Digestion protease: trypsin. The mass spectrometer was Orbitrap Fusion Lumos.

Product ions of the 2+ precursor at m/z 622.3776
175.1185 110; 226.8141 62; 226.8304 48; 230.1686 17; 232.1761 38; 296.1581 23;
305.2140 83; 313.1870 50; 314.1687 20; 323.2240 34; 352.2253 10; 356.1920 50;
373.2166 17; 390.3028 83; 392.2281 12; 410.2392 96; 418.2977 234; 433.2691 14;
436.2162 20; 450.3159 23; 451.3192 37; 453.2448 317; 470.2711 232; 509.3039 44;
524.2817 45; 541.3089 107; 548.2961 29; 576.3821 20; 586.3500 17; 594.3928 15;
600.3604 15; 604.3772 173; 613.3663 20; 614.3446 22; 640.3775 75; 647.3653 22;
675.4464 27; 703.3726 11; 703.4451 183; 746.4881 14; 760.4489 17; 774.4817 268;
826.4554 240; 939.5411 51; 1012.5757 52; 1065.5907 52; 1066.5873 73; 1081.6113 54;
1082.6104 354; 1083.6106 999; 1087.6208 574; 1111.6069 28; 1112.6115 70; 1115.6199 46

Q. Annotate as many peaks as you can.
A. {"y1": 175.12, "y3": 373.22, "y4": 470.27, "y5": 541.31, "y6": 640.38, "y7": 826.46, "b1": 418.30, "b2": 604.38, "b3": 703.45, "b4": 774.48, "y3-NH3": 356.19, "y4-NH3": 453.24, "y5-NH3": 524.28, "a1": 390.30, "a2": 576.38, "a3": 675.45, "a4": 746.49, "precursor-H2O^2": 613.37, "PPT internal": 296.16, "whole tag": 305.21}

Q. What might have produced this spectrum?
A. (+304.21)-LWVAPPTR
Chance of being right: 99%
Next best: none in contention

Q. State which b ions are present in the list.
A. b1, b2, b3 and b4.

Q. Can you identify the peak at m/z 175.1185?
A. It is y1 at m/z 175.1185: the last residue (R), charge 1+.

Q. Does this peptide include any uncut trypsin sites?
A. No missed cleavages.